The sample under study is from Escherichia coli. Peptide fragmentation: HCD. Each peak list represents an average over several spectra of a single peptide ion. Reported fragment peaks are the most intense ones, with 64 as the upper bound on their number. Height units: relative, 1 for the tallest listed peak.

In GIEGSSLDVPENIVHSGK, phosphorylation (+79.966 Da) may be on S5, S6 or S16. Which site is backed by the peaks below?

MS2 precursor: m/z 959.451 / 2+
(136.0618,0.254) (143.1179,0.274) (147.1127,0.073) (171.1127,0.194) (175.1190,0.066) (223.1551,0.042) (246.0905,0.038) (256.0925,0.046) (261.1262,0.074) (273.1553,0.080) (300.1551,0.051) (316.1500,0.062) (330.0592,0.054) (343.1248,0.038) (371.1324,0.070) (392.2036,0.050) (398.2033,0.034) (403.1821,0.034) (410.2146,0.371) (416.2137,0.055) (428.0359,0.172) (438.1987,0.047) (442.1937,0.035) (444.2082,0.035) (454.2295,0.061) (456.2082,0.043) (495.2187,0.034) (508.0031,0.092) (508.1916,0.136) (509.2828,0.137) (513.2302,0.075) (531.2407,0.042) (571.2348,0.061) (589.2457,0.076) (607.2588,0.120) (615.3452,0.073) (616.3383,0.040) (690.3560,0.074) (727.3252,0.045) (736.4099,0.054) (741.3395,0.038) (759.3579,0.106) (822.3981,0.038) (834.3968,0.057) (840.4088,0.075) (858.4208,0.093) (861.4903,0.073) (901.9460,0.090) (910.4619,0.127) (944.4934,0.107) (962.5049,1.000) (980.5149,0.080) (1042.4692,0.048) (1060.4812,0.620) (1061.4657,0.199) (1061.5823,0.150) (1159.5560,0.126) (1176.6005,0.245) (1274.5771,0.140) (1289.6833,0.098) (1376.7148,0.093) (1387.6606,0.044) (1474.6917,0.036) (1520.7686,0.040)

The signal assigned to y4+ at 508.1916, y9+ at 1060.4812 and y11+ at 1274.5771 is compatible with S16 and not with S6. The ions y4+ at 508.1916, y9+ at 1060.4812 and y11+ at 1274.5771 fit S16 and not S5. Assigned site S16: GIEGSSLDVPENIVHS(+79.97)GK.

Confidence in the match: secure
Interpreted peaks:
- 962.5049: y9-H3PO4+
- 1060.4812: y9+
- 410.2146: y4-H3PO4+
- 143.1179: a2+
- 1176.6005: y11-H3PO4+
- 171.1127: b2+
- 1061.5823: y10-H3PO4+
- 1274.5771: y11+
- 509.2828: y5-H3PO4+
- 508.1916: y4+
- 910.4619: precursor-H3PO4++
- 1159.5560: y10+
- 607.2588: y5+
- 759.3579: b8+
- 1289.6833: y12-H3PO4+
- 858.4208: b9+
- 1376.7148: y13-H3PO4+
- 273.1553: y3-H3PO4+
- 589.2457: y5-H2O+
- 840.4088: b9-H2O+
- 513.2302: b6-H2O+
- 690.3560: int PENIVH
- 147.1127: y1+
- 371.1324: y3+
- 316.1500: int SLD
- 454.2295: int PENI
- 416.2137: a5+
- 736.4099: y7-H3PO4+
- 300.1551: b3+
- 1042.4692: y9-H2O+
- 1387.6606: y12+
- 531.2407: b6+
- 1520.7686: y15-H3PO4+
- 741.3395: b8-H2O+
- 1474.6917: y13+
- 444.2082: b5+
- 403.1821: int SSLD